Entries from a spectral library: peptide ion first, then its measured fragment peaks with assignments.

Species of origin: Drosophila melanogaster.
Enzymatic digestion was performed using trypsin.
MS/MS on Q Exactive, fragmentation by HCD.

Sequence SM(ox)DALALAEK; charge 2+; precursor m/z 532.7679
101.071 17
102.055 15 imm. E
110.071 16
120.081 28
129.102 68 y1-H2O
130.086 34 y1-NH3
136.039 34
136.076 36
137.048 11
143.081 43
147.113 54 y1
154.050 100
157.133 16
171.076 43 b2-CH4SO
173.128 49
175.119 20
185.128 33
187.144 17
200.037 21
201.123 21
215.138 13
218.048 13
221.128 12
235.074 36 b2
256.165 22 internal ALA
258.145 28 y2-H2O
276.153 19 y2
286.102 19 b3-CH4SO
300.156 26 internal DAL
347.192 49 y3
350.100 31 b3
371.192 41 internal DALA
460.276 29 y4
484.278 11
500.767 21 parent-CH4SO(2+)
601.330 14
644.398 28 y6
715.432 24 y7
769.404 14
830.460 53 y8
Conf.: very strong, 99%

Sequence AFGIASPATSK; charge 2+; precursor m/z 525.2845
110.071 3
120.081 100 imm. F
129.102 9 y1-H2O
130.086 3 y1-NH3
141.102 2 internal PA-CO
143.118 22 internal GI-CO
147.112 6 y1
159.112 3
169.097 4 internal PA
171.112 7 internal GI
175.119 3
191.117 94 a2
205.097 4 internal FG
219.112 41 b2
234.144 10 y2
238.118 3 internal ASP-H2O
242.149 6 internal GIA
252.133 4 internal PAT-H2O
256.128 4 internal ASP
270.144 7 internal PAT
276.133 44 b3
327.167 3 internal ASPA
329.180 3 internal GIAS
335.191 18 y3
339.165 5
357.177 5 internal SPAT
361.223 9
406.230 4 y4
410.205 2
484.252 4
485.272 11 y5-H2O
494.756 3
503.281 52 y5
572.302 4 y6-H2O
590.313 27 y6
643.341 8 y7-H2O
661.350 52 y7
774.432 6 y8
813.446 4 y9-H2O
831.455 46 y9
Conf.: very strong, 99%